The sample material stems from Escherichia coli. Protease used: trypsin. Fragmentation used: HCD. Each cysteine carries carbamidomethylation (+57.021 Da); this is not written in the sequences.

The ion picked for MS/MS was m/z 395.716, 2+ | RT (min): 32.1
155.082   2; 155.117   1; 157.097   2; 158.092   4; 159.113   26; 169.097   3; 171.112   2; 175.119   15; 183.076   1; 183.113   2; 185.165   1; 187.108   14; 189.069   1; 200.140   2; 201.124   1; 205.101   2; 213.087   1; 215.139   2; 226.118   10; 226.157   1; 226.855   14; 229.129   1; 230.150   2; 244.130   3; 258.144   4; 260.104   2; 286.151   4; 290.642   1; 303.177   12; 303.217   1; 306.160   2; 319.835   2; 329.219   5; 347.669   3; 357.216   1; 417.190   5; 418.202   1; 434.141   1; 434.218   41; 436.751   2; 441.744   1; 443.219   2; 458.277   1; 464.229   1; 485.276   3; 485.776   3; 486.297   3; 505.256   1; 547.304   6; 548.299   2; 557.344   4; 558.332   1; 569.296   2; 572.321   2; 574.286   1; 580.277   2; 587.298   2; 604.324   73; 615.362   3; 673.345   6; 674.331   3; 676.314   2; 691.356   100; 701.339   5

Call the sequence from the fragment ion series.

Taking the precursor at m/z 395.716 with its charge of 2+, we get a neutral mass of 789.417 Da.

The y ions, taken from the C-terminus, build up from water plus a proton (19.018):
y1 175.119: +156.101 = R
y ion 303.177: +128.058 = a gap (could be Q, or A + G, in either order)
y ion 434.218: +131.041 = M
y ion 547.304: +113.086 = L/I
y ion 604.324: +57.020 = G
y ion 691.356: +87.032 = S
Delta (MH+ - last y): 99.07 = V

Start at 1.007 (a proton) and follow the b series from the N-terminus:
b2 187.108: +186.101 = a gap (could be S + V, in either order)
b3 244.130: +57.022 = G
b4 357.216: +113.086 = L/I

So far the sequence reads VSGLM(128.058 Da)R, with masses in place of the unread parts. Read L as L or I.

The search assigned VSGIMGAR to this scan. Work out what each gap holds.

GA accounts for the 128.058 gap (calc. 128.059).
Whole peptide: calculated 789.417 Da, measured 789.417.

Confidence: firm
Labelled peaks:
175.119: y(1) +R
303.177: y(3) +GA
434.218: y(4) +M
547.304: y(5) +I
604.324: y(6) +G
691.356: y(7) +S
187.108: b(2) +VS
244.130: b(3) +G
357.216: b(4) +I
158.092: y(1)-17
229.129: y(2)-17
286.151: y(3)-17
417.190: y(4)-17
587.298: y(6)-17
673.345: y(7)-18
674.331: y(7)-17
169.097: b(2)-18
226.118: b(3)-18
159.113: a(2)
329.219: a(4)
171.112: int. GI
189.069: int. MG
258.144: int. SGI
260.104: int. MGA